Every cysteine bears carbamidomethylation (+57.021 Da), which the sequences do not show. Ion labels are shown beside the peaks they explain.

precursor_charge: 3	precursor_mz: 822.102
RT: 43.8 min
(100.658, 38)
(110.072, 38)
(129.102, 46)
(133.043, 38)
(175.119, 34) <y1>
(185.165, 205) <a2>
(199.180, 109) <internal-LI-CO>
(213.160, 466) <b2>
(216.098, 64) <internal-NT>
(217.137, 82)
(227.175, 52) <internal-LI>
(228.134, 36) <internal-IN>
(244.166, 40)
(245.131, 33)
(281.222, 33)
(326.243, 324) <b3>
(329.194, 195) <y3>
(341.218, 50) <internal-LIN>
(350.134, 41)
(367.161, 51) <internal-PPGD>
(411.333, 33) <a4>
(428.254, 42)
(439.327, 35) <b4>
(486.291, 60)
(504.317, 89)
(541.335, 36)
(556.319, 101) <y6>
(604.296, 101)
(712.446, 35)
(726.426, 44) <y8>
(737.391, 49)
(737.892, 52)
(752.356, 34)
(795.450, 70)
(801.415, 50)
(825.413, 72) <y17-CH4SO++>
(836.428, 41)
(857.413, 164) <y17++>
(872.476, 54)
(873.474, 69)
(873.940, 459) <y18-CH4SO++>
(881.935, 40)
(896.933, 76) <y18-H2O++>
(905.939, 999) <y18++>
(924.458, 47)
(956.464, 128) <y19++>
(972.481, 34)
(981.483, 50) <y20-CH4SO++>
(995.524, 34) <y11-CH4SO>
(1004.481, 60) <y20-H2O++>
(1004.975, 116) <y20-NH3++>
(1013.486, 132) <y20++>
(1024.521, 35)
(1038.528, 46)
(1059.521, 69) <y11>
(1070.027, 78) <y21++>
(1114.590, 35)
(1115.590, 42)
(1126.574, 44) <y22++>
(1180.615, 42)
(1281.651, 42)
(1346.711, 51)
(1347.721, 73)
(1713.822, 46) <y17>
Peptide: LVLINTPPGDQEKGEM[+15.9949]GLGAVPGR
Confidence in the match: 0.99
Modified residues: oxidation on M16 | Theoretical neutral mass: 2463.2792 Da | Share of listed intensity explained: 72% | Backbone bonds with an ion: 11 of 23 | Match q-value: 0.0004 | Order not fixed by the main ion series: L1-V2, P8-K13, G14-M16, G17-L18, G19-V21, P22-G23

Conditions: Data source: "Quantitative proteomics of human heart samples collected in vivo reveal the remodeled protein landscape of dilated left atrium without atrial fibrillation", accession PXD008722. Organism of origin: Homo sapiens. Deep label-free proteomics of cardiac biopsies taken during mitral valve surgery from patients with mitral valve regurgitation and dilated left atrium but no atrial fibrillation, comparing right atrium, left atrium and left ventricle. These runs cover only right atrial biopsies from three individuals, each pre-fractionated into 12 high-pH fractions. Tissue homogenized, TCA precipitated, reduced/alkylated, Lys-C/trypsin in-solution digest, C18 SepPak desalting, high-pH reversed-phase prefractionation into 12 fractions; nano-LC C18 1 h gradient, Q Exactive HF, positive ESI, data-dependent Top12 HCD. Sample conditions: material: right atrium biopsy; clinical group: mitral valve regurgitation; fraction: 1. The digesting enzyme was trypsin. Fragmentation method: HCD.